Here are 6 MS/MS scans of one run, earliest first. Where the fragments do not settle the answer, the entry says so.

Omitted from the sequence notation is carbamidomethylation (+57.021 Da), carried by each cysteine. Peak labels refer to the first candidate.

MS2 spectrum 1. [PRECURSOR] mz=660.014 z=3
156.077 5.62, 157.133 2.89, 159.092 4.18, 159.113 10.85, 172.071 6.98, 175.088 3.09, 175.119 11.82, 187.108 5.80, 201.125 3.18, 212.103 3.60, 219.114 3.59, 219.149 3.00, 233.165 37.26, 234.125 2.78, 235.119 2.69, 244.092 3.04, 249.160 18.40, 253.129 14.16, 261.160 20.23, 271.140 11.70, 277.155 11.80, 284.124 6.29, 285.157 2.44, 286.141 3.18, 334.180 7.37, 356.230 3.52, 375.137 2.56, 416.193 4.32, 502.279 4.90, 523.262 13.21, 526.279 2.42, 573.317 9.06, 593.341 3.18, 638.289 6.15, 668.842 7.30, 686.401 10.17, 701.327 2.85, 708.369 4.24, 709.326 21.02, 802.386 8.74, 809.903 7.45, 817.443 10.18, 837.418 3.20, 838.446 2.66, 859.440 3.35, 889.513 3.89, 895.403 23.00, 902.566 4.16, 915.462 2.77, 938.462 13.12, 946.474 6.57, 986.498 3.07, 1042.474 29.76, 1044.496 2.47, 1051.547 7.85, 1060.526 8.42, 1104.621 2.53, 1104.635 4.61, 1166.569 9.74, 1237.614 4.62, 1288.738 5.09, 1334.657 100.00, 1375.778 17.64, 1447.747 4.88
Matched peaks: {"175.12": "y1 +R", "593.34": "y4 +EFK(me)", "708.37": "y5 +D", "837.42": "y6 +E", "938.46": "y7 +T", "1051.55": "y8 +I", "526.28": "y8(2+)", "1166.57": "y9 +D", "1237.61": "y10 +A", "1334.66": "y11 +P", "1447.75": "y12 +L", "809.90": "y14(2+) +GN", "859.44": "y15(2+) +V", "261.16": "b2 +LF", "233.17": "a2", "271.14": "int(VGN)", "284.12": "int(PAD)", "285.16": "int(GNL)"}
Hits:
* LFVGNLPADITEDEFK(me)R [0.70]
* LFVGNLPADITEDE(me)FKR [0.15]
* something unlisted [0.15]
The peaks do not settle the modification site.
Measured neutral mass: 1977.020 Da

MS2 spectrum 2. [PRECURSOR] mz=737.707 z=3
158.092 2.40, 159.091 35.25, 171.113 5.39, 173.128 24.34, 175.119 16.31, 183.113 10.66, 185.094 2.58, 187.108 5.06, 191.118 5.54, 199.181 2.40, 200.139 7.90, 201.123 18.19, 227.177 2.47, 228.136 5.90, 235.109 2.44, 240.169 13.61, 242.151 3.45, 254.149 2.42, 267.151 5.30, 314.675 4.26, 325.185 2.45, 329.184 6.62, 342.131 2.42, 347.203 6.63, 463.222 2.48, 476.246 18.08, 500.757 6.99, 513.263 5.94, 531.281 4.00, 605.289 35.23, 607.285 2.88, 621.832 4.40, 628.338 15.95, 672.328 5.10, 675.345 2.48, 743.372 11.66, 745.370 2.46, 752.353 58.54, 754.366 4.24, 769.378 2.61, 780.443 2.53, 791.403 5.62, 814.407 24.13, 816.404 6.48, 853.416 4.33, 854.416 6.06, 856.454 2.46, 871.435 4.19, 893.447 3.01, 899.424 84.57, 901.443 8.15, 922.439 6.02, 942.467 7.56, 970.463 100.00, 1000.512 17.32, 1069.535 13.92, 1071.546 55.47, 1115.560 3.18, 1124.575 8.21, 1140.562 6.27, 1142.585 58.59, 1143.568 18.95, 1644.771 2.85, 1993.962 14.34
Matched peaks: {"175.12": "y1 +R", "347.20": "y3 +TA", "476.25": "y4 +E", "605.29": "y5 +E", "752.35": "y6 +F", "899.42": "y7 +F", "970.46": "y8 +A", "1069.54": "y9 +V", "1140.56": "y10 +A", "893.45": "y16(2+)", "201.12": "b2 +TV", "329.18": "b3 +Q", "1000.51": "b9", "500.76": "b9(2+)", "1071.55": "b10 +A", "1142.59": "b11 +A", "158.09": "y1-NH3", "1993.96": "y18-NH3", "183.11": "b2-H2O", "1124.58": "b11-H2O", "173.13": "a2", "171.11": "int(AV)", "200.14": "int(VQ-CO)", "228.14": "int(VQ)", "240.17": "int(PK(me))", "242.15": "int(AAV)", "325.19": "int(VQP)"}
Hits:
* TVQPK(me)PDYGAAVAFFEETAR [0.70]
* TVQPKPD(me)YGAAVAFFEETAR [0.10]
* something unlisted [0.20]
The peaks do not settle the modification site.
Measured neutral mass: 2210.099 Da

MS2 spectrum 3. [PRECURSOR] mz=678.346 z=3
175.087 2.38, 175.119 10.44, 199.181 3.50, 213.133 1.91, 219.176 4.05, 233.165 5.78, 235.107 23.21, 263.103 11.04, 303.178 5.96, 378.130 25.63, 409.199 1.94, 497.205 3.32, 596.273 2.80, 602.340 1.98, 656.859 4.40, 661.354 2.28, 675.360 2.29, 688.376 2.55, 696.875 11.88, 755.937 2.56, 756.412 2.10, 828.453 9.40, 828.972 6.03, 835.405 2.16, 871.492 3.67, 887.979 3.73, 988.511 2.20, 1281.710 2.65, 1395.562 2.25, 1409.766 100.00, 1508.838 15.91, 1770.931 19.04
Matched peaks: {"175.12": "y1 +R", "303.18": "y2 +Q", "656.86": "y10(2+)", "1409.77": "y11 +P", "1508.84": "y12 +V", "828.45": "y13(2+) +F", "1770.93": "y14 +D", "263.10": "b2 +DF", "378.13": "b3 +D", "696.88": "y11-NH3(2+)", "235.11": "a2"}
Hits:
* DFDFVPP(ox)VVRWLNEQR [0.30]
* DFDFVPPVVRW(ox)LNEQR [0.05]
* something unlisted [0.65]
The peaks do not settle the modification site.
Measured neutral mass: 2032.016 Da

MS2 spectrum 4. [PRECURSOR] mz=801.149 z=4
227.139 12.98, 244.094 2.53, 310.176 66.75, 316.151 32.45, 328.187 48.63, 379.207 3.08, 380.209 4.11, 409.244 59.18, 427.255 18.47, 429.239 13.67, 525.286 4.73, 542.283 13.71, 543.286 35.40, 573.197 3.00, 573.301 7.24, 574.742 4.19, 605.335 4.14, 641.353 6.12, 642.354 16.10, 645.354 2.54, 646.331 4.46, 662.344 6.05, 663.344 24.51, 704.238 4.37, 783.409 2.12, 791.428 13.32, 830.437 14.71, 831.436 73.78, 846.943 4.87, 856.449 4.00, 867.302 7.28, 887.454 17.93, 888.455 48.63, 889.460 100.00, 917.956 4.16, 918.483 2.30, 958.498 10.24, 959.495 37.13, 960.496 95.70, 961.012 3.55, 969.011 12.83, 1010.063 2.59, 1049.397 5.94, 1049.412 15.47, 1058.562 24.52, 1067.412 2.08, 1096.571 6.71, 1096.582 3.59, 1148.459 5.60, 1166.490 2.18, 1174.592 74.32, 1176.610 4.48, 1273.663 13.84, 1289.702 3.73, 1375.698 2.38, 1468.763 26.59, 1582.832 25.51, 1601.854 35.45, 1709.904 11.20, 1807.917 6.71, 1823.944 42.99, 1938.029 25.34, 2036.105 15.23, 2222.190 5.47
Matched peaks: {"573.30": "y5", "1096.57": "y9", "605.34": "y10(2+) +L", "1468.76": "y12 +CV", "791.43": "y13(2+) +L", "1709.90": "y14 +Q", "1823.94": "y15 +N", "969.01": "y16(2+) +L", "2036.11": "y17 +V", "2222.19": "y19 +SV", "704.24": "b6", "867.30": "b7 +Y", "1067.41": "b9 +LS", "1166.49": "b10 +V", "846.94": "y14-NH3(2+)", "960.50": "y16-NH3(2+)", "1049.41": "b9-H2O", "573.20": "int(PCAED)"}
Hits:
* MPCAEDYLSVVLNQLCVLHE(me)K(me)TPVSDR [0.85]
* something unlisted [0.15]
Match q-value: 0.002
Measured neutral mass: 3200.567 Da

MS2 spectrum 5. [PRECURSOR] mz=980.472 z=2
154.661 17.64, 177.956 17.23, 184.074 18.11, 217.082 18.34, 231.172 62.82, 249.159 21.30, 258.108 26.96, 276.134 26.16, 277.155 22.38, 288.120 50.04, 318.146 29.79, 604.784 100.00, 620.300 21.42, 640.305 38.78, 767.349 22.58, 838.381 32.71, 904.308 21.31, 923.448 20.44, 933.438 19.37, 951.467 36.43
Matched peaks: {"231.17": "y2 +LV", "276.13": "b2 +FQ", "620.30": "b6", "767.35": "b7 +M(ox)", "838.38": "b8 +A", "951.47": "b9 +L", "933.44": "b9-H2O", "288.12": "int(EAS)"}
Hits:
* FQSSAVM(ox)ALQEASEAYLV [0.90]
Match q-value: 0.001
Measured neutral mass: 1958.929 Da
Specificity: one end was not made by the enzyme

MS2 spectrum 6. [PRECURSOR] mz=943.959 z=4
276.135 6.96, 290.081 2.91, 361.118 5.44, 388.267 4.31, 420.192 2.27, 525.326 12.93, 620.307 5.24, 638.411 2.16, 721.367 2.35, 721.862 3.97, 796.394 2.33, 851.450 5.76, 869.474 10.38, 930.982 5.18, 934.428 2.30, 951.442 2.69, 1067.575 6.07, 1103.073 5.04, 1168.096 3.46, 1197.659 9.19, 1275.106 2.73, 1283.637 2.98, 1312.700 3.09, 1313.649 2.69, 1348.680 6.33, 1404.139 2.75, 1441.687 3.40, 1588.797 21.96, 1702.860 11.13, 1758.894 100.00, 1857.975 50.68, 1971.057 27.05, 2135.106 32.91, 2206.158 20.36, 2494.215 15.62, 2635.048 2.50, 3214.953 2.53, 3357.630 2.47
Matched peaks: {"388.27": "y3 +AK(me)R", "525.33": "y4 +H", "638.41": "y5 +I", "869.47": "y7 +CA", "1197.66": "y10 +TNL", "1312.70": "y11 +D", "721.37": "y12(2+) +E", "1588.80": "y13 +F", "851.45": "y14(2+) +L", "1758.89": "y15 +G", "1857.98": "y16 +V", "1971.06": "y17 +L", "1067.58": "y18(2+) +Y", "1103.07": "y19(2+) +A", "2494.22": "y21 +CE", "276.14": "b2 +FQ", "620.31": "b6", "934.43": "b9-NH3", "290.08": "int(CE)", "361.12": "int(EAC)", "721.86": "y12(2+) M+1"}
Hits:
* FQSSAVM(ox)ALQEACEAYLVGLFEDTNLCAIHAK(me)R [0.85]
* something unlisted [0.15]
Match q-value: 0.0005
Measured neutral mass: 3771.807 Da

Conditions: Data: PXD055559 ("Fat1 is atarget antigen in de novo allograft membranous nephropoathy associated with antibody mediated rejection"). The origin of the sample is Homo sapiens. Conditions of this sample: material: kidney allograft glomeruli (laser-microdissected, FFPE). Digested with trypsin. MS used: Q Exactive.